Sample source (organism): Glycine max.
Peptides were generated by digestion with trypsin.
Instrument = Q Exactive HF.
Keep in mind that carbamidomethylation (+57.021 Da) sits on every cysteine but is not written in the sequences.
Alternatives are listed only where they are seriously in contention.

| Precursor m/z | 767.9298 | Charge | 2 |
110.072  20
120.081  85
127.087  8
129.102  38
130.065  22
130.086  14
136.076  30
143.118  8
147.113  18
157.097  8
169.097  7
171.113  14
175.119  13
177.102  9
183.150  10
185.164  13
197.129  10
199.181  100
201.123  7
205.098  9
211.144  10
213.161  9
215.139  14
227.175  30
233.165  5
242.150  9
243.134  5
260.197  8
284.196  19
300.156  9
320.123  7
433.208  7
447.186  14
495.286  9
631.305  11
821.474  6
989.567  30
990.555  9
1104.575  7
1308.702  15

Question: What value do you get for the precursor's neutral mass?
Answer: Result 1533.845 Da; calc: (m/z − 1.00728) × 2.

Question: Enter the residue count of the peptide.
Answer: Residue count: 14.

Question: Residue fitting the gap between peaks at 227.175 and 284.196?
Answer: The gap comes to 57.021. The residue that fits is glycine (G), residue mass 57.021.

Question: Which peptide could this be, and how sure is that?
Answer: IIGFDPAYDLAVLK
Match confidence: 0.99
Could also be: none

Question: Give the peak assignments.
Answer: Imm-F at 120.081, y(1)-H2O at 129.102, y(1)-NH3 at 130.086, Imm-Y at 136.076, int. IG-CO at 143.118, y(1) at 147.113, int. PA at 169.097, int. IG at 171.113, int. GF-CO at 177.102, int. VL-CO at 185.164, a(2) at 199.181, int. GF at 205.098, int. VL at 213.161, b(2) at 227.175, y(2) at 260.197, b(3) at 284.196, int. DLA at 300.156, int. GFD at 320.123, int. IGFD at 433.208, int. DPAY at 447.186, y(9)(2+) at 495.286, int. PAYDLA at 631.305, y(7) at 821.474, y(9) at 989.567

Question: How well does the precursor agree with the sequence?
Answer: Theoretical m/z = 767.9294, thus error = +0.5 ppm.